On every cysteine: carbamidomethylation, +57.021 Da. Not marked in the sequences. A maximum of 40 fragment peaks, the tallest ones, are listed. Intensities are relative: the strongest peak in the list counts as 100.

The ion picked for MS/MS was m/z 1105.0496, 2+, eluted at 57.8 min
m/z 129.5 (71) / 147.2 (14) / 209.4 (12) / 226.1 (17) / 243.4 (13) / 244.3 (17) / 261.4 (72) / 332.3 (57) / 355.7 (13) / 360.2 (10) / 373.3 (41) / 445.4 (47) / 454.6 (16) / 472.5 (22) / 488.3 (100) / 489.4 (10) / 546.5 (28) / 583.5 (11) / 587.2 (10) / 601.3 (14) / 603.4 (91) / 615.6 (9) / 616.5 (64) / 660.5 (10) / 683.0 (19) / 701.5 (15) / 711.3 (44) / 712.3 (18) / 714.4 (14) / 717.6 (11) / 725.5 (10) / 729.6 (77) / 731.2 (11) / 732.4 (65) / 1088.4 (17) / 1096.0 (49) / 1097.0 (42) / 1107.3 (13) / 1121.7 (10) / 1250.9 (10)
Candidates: {"KEDDKLTEEEFIEGTLANK": "high, 99%"}
Elemental formula: C95H153N23O37
Bonds covered: 13 of 18
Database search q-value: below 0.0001
Protein match: Recoverin (Rcvrn, P34057)
Location: 162-180
Protein's organism: Mus musculus
Measured neutral mass: 2208.085 Da
Fragment matches: 147.2 [y1+], 261.4 [y2+], 332.3 [y3+], 445.4 [y4+], 546.5 [y5+], 603.4 [y6+], 732.4 [y7+], 1121.7 [y10+], 373.3 [b3+], 488.3 [b4+], 616.5 [b5+], 729.6 [b6+], 683.0 [b11++], 701.5 [a6+], 1096.0 [p-H2O++], 489.4 [b4+ M+1]

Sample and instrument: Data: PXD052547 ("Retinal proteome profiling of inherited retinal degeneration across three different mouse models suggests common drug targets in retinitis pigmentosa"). Species: Mus musculus. Digestion enzyme: trypsin. MS2 spectra: HCD, acquired on Orbitrap Fusion Lumos. MS2 resolution: low (0.5 m/z tolerance).